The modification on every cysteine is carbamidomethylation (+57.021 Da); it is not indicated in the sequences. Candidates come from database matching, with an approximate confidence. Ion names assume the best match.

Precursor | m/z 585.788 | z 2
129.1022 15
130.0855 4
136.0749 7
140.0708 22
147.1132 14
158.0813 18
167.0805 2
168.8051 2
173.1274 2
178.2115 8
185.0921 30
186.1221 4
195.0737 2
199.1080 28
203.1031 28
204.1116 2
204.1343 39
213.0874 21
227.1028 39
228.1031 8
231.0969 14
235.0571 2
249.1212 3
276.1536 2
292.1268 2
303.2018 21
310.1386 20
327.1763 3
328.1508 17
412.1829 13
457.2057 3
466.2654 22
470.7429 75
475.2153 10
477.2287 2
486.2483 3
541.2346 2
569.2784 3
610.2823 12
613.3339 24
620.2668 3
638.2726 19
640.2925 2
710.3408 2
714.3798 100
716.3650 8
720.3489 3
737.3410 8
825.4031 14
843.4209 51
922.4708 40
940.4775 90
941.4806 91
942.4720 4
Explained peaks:
y(1) +K	147.1132
y(2) +G	204.1343
y(3) +V	303.2018
y(4) +Y	466.2654
y(5) +F	613.3339
y(6) +T	714.3798
y(7) +E	843.4209
y(8) +P	940.4775
y(8) 2+	470.7429
b(2) +ET	231.0969
b(3) +P	328.1508
y(1)-H2O	129.1022
y(1)-NH3	130.0855
y(2)-H2O	186.1221
y(7)-H2O	825.4031
y(8)-H2O	922.4708
b(2)-H2O	213.0874
b(3)-H2O	310.1386
a(2)	203.1031
int TP	199.1080
int PE	227.1028
int TF	249.1212
int TFY	412.1829
int PETF	475.2153
imm Y	136.0749
y(8) 13C	941.4806
Peptide candidates:
- ETPETFYVGK (prob. 0.99)
Modifications: none | Matched intensity: 82% | Bond coverage: 8 of 9

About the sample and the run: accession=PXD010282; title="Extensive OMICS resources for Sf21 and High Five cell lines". Organisms in this study: Spodoptera frugiperda and Trichoplusia ni. Conditions of this sample: strain: High Five; material: cells; extract: tryptic peptides, high pH reversed-phase prefractionated; method: MaxQuant Andromeda peak list, HCD FTMS. Protease used: trypsin. Charge deconvolution was applied to those fragments whose charge was readable.